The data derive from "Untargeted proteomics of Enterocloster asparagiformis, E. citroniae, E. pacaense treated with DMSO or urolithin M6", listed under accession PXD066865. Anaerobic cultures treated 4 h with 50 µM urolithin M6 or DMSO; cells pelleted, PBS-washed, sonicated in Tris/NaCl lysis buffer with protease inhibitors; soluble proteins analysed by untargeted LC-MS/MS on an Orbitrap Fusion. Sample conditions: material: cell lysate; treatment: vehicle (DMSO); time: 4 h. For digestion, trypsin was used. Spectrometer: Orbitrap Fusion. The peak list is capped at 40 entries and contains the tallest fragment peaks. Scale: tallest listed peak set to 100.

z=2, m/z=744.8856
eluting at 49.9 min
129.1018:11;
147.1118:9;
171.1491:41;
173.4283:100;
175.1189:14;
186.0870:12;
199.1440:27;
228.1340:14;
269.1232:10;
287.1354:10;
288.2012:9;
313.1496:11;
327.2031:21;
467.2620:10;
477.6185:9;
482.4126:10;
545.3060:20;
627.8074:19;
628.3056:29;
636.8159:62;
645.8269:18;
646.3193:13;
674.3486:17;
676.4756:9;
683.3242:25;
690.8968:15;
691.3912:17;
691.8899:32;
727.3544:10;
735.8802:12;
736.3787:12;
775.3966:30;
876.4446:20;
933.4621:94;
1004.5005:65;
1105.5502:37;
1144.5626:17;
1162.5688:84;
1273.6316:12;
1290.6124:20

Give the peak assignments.
175.1189: y1
288.2012: y2
545.3060: y4
674.3486: y5
775.3966: y6
876.4446: y7
933.4621: y8
1004.5005: y9
1105.5502: y10
1162.5688: y11
1290.6124: y12
645.8269: y12++
199.1440: b2
327.2031: b3
1144.5626: y11-H2O
636.8159: y12-H2O++
467.2620: b5-H2O
171.1491: a2
735.8802: p-H2O++
736.3787: p-NH3++
186.0870: internal QG
228.1340: internal VQ
269.1232: internal QGT-H2O
287.1354: internal QGT

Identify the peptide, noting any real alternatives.
VVQGTAGTTEEQIR - 99%

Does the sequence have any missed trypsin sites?
No, none.

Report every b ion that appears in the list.
b2 and b3.

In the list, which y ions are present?
y1, y2, y4, y5, y6, y7, y8, y9, y10, y11 and y12.

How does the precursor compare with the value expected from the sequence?
Since the calculated m/z is 744.8863, the error works out to -0.9 ppm.